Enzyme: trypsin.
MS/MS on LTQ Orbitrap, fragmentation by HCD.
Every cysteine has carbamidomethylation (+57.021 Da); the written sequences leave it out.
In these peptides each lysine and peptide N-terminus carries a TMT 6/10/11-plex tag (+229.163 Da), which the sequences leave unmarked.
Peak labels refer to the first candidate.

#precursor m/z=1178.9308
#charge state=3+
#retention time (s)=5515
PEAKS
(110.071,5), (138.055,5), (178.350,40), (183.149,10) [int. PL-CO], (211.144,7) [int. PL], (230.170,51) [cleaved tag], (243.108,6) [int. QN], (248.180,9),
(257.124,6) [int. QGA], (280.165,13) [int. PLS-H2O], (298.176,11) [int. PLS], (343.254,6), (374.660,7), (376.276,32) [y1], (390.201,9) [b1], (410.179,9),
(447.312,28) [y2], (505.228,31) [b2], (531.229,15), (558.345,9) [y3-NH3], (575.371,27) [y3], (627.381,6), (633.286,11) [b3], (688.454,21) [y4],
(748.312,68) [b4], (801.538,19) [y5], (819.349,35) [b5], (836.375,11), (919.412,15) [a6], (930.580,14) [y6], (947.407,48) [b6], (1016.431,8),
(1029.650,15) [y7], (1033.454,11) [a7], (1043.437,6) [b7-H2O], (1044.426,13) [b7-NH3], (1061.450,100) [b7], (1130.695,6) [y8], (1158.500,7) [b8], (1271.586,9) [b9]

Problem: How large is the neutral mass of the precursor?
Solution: 3533.771 Da, where the mass equals 3 times (m/z − 1.00728).

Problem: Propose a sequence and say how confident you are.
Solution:
1) CDQDAQNPLSAGLQGACLM(ox)ETVELLQAK - fairly high, 90%

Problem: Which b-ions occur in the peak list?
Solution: b1, b2, b3, b4, b5, b6, b7, b8 and b9.

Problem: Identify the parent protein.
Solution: Dynactin subunit 2 (DCTN2, Q13561, Homo sapiens), residues 240 to 267; number of other genes with the same peptide: 1.